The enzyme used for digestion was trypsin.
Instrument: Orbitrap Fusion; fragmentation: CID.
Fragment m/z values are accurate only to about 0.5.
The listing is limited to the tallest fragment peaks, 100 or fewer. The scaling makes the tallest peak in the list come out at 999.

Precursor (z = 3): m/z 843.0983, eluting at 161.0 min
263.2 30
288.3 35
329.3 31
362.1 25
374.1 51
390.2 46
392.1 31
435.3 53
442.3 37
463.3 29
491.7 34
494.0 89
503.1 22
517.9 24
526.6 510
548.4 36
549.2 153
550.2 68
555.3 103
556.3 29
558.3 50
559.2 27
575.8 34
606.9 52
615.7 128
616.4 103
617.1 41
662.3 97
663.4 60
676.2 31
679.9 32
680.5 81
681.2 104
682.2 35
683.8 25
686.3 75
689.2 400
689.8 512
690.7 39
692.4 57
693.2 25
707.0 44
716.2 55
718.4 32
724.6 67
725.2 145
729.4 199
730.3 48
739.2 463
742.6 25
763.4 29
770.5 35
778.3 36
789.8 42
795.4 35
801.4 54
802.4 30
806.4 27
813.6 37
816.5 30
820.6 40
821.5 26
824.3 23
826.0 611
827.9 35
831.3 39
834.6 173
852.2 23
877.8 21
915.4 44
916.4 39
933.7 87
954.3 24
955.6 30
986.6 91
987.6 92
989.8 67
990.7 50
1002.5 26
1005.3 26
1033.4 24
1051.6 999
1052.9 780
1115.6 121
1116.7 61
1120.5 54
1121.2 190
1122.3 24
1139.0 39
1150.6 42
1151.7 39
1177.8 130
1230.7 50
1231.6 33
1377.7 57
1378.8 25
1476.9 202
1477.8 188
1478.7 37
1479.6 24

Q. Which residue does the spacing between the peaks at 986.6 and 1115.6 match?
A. Gap 129.0: glutamate (E), residue mass 129.0.

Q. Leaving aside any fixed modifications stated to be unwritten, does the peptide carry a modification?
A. Yes. Mods: a TMT 6/10/11-plex tag on the N-terminus and oxidation on M10.

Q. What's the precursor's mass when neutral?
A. Neutral mass: 2526.273 Da; formula: (m/z − 1.00728) × 3.

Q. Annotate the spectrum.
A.
288.3  y2
435.3  y3
549.2  y4
662.3  y5
1051.6  y8
526.6  y8^2
1150.6  y9
575.8  y9^2
329.3  b1
442.3  b2
555.3  b3
801.4  b5
986.6  b7
494.0  b7^2
1115.6  b8
1230.7  b9
615.7  b9^2
1377.7  b10
689.8  b10^2
1476.9  b11
739.2  b11^2
933.7  b14^2
1120.5  b17^2
680.5  b10-18^2
550.2  y4 13C
556.3  b3 13C
802.4  b5 13C
1116.7  b8 13C
1231.6  b9 13C
1378.8  b10 13C
1477.8  b11 13C

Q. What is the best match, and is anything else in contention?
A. (tmt)-VLIMDNAEDM(ox)VPEYLNFIR, 99%

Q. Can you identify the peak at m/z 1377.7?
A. m/z 1377.7 is due to b10, that is, the first 10 residues (VLIMDNAEDM), charge 1+.

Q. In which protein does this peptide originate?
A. Heat shock cognate protein 80 (PAPYR_10230, A0ABQ8UAM0), residues 345 to 363 (shared; other genes: 1).

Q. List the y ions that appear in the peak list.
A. y2, y3, y4, y5, y8 and y9.

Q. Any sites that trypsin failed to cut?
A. There are none.